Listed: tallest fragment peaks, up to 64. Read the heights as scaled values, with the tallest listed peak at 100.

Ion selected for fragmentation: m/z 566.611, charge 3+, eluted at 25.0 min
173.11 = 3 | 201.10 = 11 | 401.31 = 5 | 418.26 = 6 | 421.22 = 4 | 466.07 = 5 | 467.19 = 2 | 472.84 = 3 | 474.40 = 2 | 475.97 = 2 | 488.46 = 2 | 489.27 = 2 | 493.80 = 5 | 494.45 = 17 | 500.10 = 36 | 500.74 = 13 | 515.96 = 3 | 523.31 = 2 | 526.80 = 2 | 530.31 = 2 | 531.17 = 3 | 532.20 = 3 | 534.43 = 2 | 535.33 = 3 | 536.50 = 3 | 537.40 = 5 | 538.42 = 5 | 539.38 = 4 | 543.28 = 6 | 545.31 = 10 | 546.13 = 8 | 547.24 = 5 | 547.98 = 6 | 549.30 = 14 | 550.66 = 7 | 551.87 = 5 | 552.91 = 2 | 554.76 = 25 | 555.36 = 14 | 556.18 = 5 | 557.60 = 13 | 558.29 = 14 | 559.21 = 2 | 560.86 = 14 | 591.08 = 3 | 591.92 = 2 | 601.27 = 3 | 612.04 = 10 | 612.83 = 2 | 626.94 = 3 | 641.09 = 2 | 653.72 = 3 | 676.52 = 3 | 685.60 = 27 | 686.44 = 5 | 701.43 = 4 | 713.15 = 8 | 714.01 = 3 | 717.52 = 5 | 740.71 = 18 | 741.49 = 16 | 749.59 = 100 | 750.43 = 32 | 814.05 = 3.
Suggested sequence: AEQM(+15.99)EYERQVASLK
Estimated confidence: 0.99
Chemical formula: C71H116N20O26S
Matched intensity: 37%
Backbone bonds with an ion: 4 of 13
Observed mass: 1696.811 Da
Fragment matches: 173.11 -> a2 | 201.10 -> b2 | 418.26 -> y4 | 500.10 -> y12 3+ | 560.86 -> precursor-H2O 3+ | 612.04 -> y10 2+ | 685.60 -> y11 2+ | 749.59 -> y12 2+

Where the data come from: Sample details: run type: standard; material: synthetic tryptic peptide pool. Peptides were fragmented with CID and the spectra were recorded on Orbitrap Fusion ETD. Fragment masses are of low resolution, good to about 0.5 m/z. Origin: chemical peptide synthesis.